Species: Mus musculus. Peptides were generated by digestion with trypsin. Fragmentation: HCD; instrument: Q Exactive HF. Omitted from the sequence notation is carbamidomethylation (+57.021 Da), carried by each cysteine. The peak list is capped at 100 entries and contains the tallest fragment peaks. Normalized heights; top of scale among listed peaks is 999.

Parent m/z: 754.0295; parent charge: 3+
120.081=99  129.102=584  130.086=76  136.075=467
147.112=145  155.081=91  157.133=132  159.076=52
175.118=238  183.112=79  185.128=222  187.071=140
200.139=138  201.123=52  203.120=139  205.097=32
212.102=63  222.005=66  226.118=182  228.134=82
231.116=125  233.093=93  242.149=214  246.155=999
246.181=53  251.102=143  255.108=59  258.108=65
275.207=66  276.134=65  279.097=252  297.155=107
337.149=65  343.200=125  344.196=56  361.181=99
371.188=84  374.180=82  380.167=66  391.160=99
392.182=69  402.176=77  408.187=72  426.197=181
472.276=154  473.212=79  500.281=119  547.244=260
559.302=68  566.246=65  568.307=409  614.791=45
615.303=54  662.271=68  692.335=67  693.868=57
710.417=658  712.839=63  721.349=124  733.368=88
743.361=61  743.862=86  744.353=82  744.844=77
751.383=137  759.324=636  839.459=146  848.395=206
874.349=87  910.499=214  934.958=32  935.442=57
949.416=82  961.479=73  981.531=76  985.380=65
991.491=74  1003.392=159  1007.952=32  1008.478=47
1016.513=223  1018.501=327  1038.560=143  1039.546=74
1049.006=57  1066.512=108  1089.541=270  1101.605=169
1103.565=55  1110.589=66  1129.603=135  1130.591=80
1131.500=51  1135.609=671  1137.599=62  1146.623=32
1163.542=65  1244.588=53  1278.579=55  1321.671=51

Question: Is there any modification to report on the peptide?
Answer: Yes. Modification entry: deamidation on N18.

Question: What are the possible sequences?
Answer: YDLSGRPLNIKEDPDGEN(+0.98)AR
Est. probability: 0.99
Other possibilities: none

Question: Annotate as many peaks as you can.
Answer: {"y2": 246.16, "y7": 759.32, "imm Y": 136.08, "y5": 547.24, "b2": 279.10, "y1": 175.12, "b9": 1016.51, "a10": 1101.61, "y9": 1003.39, "a2": 251.10, "b13(2+)": 751.38, "b10": 1129.60, "y3": 361.18, "y8": 874.35, "y18(2+)": 991.49, "b3": 392.18, "y6": 662.27, "b6": 692.34, "y7(2+)": 380.17, "y10(2+)": 566.25, "y9-H2O": 985.38, "y19(2+)": 1049.01, "b12(2+)": 693.87, "y11": 1244.59, "y10": 1131.50, "y17(2+)": 934.96}

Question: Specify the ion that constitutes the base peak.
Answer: m/z 246.155 is due to y2, that is, the last 2 residues (AR), charge 1+.

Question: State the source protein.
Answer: Myelin expression factor 2 (Myef2, Q8C854), residues 155 to 174.

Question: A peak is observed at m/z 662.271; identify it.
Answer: The signal at m/z 662.271 is annotated y6: the last 6 residues (DGENAR), charge 1+.

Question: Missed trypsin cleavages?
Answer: The sequence shows 1: after K11.